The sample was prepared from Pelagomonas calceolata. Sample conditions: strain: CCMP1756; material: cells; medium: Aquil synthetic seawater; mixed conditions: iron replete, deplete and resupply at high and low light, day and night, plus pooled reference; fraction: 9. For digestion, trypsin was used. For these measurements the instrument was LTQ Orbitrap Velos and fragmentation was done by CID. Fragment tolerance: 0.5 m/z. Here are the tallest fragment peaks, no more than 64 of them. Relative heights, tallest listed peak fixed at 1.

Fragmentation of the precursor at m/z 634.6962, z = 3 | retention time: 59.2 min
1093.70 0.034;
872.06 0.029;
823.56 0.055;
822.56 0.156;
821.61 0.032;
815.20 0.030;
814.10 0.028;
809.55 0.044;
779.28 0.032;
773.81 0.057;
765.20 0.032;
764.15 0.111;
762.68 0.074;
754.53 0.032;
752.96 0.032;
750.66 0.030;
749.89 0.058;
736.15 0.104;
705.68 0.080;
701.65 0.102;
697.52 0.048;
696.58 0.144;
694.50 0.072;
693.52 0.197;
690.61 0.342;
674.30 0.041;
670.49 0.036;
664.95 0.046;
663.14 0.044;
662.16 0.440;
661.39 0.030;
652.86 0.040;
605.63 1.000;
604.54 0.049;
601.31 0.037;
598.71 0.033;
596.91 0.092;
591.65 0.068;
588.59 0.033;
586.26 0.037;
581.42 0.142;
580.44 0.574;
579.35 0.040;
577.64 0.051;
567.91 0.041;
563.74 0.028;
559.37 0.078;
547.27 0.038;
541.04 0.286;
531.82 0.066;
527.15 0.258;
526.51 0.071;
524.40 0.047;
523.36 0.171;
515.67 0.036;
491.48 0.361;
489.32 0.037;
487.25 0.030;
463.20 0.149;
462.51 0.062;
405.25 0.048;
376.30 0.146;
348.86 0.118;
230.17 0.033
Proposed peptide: (tmt)-DTIHIDGVELGFK(tmt) (almost certain, 99%)
Mods: a TMT 6/10/11-plex tag on the N-terminus and a TMT 6/10/11-plex tag on K13; Calculated monoisotopic mass: 1901.0664 Da; Error: +0.2 ppm; Explained intensity: 68%; Cleavages seen: 10 of 12; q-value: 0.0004; Protein: EF-hand domain-containing protein (PECAL_1P16770, A0A8J2SCW7); Position in protein: 134-146; Species: Pelagomonas calceolata; Precursor neutral mass: 1901.067 Da
Peaks accounted for:
1093.70 0.034 = y8;
872.06 0.029 = none;
823.56 0.055 = y5 13C;
822.56 0.156 = y5;
821.61 0.032 = none;
815.20 0.030 = none;
814.10 0.028 = none;
809.55 0.044 = b5;
779.28 0.032 = none;
773.81 0.057 = none;
765.20 0.032 = none;
764.15 0.111 = b12++;
762.68 0.074 = none;
754.53 0.032 = none;
752.96 0.032 = none;
750.66 0.030 = none;
749.89 0.058 = none;
736.15 0.104 = none;
705.68 0.080 = none;
701.65 0.102 = none;
697.52 0.048 = b4 13C;
696.58 0.144 = b4;
694.50 0.072 = y4 13C;
693.52 0.197 = y4;
690.61 0.342 = b11++;
674.30 0.041 = none;
670.49 0.036 = none;
664.95 0.046 = none;
663.14 0.044 = none;
662.16 0.440 = b10++;
661.39 0.030 = none;
652.86 0.040 = none;
605.63 1.000 = b9++;
604.54 0.049 = none;
601.31 0.037 = none;
598.71 0.033 = none;
596.91 0.092 = none;
591.65 0.068 = none;
588.59 0.033 = none;
586.26 0.037 = none;
581.42 0.142 = y3 13C;
580.44 0.574 = y3;
579.35 0.040 = none;
577.64 0.051 = none;
567.91 0.041 = none;
563.74 0.028 = none;
559.37 0.078 = b3;
547.27 0.038 = none;
541.04 0.286 = b8++;
531.82 0.066 = none;
527.15 0.258 = none;
526.51 0.071 = none;
524.40 0.047 = y2 13C;
523.36 0.171 = y2;
515.67 0.036 = none;
491.48 0.361 = b7++;
489.32 0.037 = none;
487.25 0.030 = none;
463.20 0.149 = b6++;
462.51 0.062 = none;
405.25 0.048 = none;
376.30 0.146 = y1;
348.86 0.118 = b4++;
230.17 0.033 = none